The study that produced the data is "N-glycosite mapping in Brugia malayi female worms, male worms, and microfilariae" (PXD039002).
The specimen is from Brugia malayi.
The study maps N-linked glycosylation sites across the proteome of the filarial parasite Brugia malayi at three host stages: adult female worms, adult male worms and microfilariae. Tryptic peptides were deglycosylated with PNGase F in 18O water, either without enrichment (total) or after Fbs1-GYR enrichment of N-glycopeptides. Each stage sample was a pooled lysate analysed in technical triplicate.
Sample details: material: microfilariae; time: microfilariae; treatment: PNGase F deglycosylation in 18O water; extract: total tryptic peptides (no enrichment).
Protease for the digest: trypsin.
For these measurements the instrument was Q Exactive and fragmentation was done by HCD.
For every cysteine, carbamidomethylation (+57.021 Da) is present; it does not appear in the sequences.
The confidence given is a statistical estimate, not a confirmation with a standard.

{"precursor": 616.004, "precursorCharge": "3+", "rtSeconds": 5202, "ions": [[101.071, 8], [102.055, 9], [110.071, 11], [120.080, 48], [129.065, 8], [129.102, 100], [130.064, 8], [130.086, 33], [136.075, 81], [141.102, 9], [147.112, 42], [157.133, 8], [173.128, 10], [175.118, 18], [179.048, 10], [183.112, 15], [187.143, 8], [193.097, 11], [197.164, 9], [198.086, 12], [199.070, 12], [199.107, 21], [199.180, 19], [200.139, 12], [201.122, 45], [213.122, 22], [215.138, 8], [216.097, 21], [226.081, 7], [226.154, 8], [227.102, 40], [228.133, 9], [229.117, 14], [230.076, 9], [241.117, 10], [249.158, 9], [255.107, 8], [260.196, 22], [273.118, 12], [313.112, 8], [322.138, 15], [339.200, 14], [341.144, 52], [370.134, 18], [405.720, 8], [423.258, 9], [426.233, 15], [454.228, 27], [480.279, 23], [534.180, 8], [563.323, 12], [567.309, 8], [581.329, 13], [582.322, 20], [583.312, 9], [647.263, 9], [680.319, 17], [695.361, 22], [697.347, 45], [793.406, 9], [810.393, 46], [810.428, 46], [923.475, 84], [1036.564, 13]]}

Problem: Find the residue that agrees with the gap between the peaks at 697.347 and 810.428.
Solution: With a residue mass of 113.084, leucine or isoleucine (L/I) matches the gap of 113.081.

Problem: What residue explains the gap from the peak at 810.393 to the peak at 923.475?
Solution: The gap comes to 113.082. The residue that fits is leucine or isoleucine (L/I), residue mass 113.084.

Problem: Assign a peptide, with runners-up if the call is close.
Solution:
  DLKPENLLIDNTGYIK (almost certain)

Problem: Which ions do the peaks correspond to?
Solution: y1 147.11, y2 260.20, y3 423.26, y4 480.28, y5 581.33, y7 810.39, y8 923.48, y9 1036.56, b2 229.12, b5 583.31, b6 697.35, b7 810.43, b7^2 405.72, y1-H2O 129.10, y1-NH3 130.09, y5-H2O 563.32, b3-H2O 339.20, b6-NH3 680.32, b7-NH3 793.41, b10-H2O^2 567.31, a2 201.12, internal NT-H2O 198.09, internal PE-CO 199.11, internal NL-CO 200.14, internal NT 216.10, internal KP 226.15, internal PE 227.10, internal NL 228.13, internal DN 230.08, internal NTG-H2O 255.11, internal NTG 273.12, internal TGY 322.14, internal PEN 341.14, internal PENL 454.23, E immonium 102.06, Y immonium 136.08